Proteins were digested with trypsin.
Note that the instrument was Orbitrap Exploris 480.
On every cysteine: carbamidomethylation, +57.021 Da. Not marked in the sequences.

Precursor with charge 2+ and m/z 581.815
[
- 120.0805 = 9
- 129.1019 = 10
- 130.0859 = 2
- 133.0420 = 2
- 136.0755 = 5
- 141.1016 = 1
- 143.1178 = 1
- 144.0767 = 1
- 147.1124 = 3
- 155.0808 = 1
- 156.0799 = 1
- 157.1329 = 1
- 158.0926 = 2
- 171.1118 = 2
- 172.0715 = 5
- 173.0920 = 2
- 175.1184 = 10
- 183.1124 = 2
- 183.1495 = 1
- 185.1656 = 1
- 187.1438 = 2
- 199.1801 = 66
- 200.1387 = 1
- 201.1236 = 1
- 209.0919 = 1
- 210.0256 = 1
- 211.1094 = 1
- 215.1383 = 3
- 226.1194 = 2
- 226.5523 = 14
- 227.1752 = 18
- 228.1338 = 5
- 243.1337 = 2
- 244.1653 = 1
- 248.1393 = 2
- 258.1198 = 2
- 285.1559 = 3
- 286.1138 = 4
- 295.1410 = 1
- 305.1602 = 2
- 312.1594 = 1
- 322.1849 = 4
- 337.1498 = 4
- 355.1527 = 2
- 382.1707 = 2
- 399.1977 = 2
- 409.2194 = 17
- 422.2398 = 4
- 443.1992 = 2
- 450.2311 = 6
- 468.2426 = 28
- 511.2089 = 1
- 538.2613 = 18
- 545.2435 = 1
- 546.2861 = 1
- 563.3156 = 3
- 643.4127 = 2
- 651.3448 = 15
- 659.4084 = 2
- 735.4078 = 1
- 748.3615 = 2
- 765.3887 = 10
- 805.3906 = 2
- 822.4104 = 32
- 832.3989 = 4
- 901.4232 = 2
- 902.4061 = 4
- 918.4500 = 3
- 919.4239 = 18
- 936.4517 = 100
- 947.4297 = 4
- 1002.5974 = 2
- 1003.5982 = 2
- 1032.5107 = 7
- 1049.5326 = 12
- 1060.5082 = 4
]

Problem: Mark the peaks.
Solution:
- y1, 175.1184
- y2, 322.1849
- y3, 409.2194
- y4, 538.2613
- y5, 651.3448
- y6, 765.3887
- y7, 822.4104
- y8, 936.4517
- y9, 1049.5326
- b2, 227.1752
- y1-17, 158.0926
- y2-17, 305.1602
- y6-17, 748.3615
- y8-18, 918.4500
- y8-17, 919.4239
- y9-17, 1032.5107
- a2, 199.1801
- int NG-28, 144.0767
- int NG, 172.0715
- int LN-28, 200.1387
- int LE-28, 215.1383
- int LN, 228.1338
- int LE, 243.1337
- int LNG, 285.1559
- int NGN, 286.1138
- int LNGN, 399.1977
- Imm-F, 120.0805

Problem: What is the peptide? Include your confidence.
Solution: LLNGNLESFR
Reliability: 99%